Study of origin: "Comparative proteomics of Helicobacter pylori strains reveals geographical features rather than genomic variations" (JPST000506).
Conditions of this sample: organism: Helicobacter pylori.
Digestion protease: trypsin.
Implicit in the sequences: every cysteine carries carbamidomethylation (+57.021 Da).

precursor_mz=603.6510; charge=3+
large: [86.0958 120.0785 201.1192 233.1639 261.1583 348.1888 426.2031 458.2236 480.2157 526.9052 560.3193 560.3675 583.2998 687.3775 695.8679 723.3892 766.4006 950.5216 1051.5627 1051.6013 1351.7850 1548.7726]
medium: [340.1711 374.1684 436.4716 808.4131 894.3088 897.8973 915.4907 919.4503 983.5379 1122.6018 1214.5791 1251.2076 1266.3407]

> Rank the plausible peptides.
FLSAGPNATNLYYHLK
Match probability: 99%

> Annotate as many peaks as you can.
560.3193: y4; 723.3892: y5; 950.5216: y7; 1051.5627: y8; 1122.6018: y9; 695.8679: y12++; 1548.7726: y14; 261.1583: b2; 348.1888: b3; 233.1639: a2; 86.0958: Imm-L/I; 120.0785: Imm-F

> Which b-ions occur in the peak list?
b2 and b3.